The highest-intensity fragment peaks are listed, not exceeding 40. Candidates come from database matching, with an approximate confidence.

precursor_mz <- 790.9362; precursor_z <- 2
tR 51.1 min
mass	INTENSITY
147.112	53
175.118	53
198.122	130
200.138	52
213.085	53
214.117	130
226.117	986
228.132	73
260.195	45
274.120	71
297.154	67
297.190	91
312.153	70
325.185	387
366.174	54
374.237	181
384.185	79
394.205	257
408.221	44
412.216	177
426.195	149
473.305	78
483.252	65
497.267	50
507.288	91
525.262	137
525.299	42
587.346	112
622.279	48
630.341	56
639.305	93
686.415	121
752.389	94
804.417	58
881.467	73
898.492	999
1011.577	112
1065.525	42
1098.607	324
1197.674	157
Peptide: SAPQVSIPDVNVNLK
Certainty: 99%
Modified residues: none
Theoretical neutral mass: 1579.8570 Da
Error: +0.6 ppm
Matched intensity: 83%
From protein: Neuroblast differentiation-associated protein AHNAK (AHNAK, Q09666)
Residues whose order the peaks leave open: S1-Q4, P8-D9
Identified fragments:
- 147.112: y1
- 198.122: internal-PQ-28
- 213.085: internal-PD
- 214.117: internal-VN
- 226.117: internal-PQ
- 228.132: a3
- 260.195: y2
- 297.154: internal-APQ
- 312.153: internal-PDV
- 325.185: internal-PQV
- 366.174: b4-18
- 374.237: y3
- 384.185: b4
- 412.216: internal-PQVS
- 426.195: internal-PDVN
- 473.305: y4
- 483.252: b5
- 525.262: internal-PDVNV
- 525.299: internal-PQVSI
- 587.346: y5
- 639.305: internal-PDVNVN
- 686.415: y6
- 881.467: y8-17
- 898.492: y8
- 1011.577: y9
- 1098.607: y10
- 1197.674: y11

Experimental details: The biological source of the sample is Homo sapiens. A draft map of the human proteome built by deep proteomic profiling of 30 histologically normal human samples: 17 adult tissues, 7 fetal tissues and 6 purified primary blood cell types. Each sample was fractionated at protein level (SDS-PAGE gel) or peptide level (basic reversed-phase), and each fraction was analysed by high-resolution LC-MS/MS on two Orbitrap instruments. Conditions of this sample: clinical group: histologically normal; time: adult; material: monocytes; extract: basic reversed-phase peptide fractionation; method: basic reversed-phase fractionation, LTQ Orbitrap Elite; fraction: 15. Fragmentation was carried out by HCD.